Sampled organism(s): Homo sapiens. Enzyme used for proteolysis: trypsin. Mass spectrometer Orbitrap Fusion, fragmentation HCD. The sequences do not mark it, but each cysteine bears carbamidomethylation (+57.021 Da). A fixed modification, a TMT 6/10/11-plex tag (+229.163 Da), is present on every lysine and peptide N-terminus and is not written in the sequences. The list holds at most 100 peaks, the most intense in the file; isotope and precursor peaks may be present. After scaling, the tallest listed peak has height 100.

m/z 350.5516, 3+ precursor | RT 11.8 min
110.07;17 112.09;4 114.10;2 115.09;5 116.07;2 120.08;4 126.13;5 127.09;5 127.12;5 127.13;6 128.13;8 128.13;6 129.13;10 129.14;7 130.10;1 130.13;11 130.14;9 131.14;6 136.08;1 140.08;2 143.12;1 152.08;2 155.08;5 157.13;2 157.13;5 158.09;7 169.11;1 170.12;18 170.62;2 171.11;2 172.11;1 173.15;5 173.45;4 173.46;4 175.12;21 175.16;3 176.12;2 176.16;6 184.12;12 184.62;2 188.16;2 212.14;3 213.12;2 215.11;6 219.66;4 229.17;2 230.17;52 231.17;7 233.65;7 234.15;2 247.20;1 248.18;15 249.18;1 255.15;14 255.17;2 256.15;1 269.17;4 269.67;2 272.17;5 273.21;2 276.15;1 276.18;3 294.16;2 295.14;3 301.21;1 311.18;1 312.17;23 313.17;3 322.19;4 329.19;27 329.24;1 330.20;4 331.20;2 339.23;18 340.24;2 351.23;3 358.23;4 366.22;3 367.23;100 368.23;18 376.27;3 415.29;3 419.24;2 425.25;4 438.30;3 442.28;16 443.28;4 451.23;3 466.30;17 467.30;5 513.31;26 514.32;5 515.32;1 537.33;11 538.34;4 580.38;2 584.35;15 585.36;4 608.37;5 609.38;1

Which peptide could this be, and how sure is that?
HVAAIGPR - 99%

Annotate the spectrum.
[(110.07, "imm. H"), (112.09, "imm. R-NH3"), (126.13, "reporter ion"), (127.09, "internal GP-CO"), (127.12, "reporter ion"), (127.13, "reporter ion"), (128.13, "reporter ion"), (128.13, "reporter ion"), (129.13, "reporter ion"), (129.14, "reporter ion"), (130.13, "reporter ion"), (130.14, "reporter ion"), (131.14, "reporter ion"), (143.12, "internal VA-CO"), (155.08, "internal GP"), (158.09, "y1-NH3"), (171.11, "internal VA"), (175.12, "y1"), (176.12, "y1 13C"), (184.12, "b1^2"), (184.62, "b1^2 13C"), (230.17, "cleaved tag"), (231.17, "cleaved tag 13C"), (233.65, "b2^2"), (234.15, "b2^2 13C"), (255.15, "y2-NH3"), (256.15, "y2-NH3 13C"), (269.17, "b3^2"), (269.67, "b3^2 13C"), (272.17, "y2"), (311.18, "y3-H2O"), (312.17, "y3-NH3"), (313.17, "y3-NH3 13C"), (329.19, "y3"), (330.20, "y3 13C"), (339.23, "a1"), (340.24, "a1 13C"), (367.23, "b1"), (368.23, "b1 13C"), (425.25, "y4-NH3"), (438.30, "a2"), (442.28, "y4"), (443.28, "y4 13C"), (466.30, "b2"), (467.30, "b2 13C"), (513.31, "y5"), (514.32, "y5 13C"), (515.32, "y5 13C2"), (537.33, "b3"), (538.34, "b3 13C"), (580.38, "a4"), (584.35, "y6"), (585.36, "y6 13C"), (608.37, "b4"), (609.38, "b4 13C")]

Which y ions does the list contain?
y1, y2, y3, y4, y5 and y6.

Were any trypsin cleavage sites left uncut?
None were missed.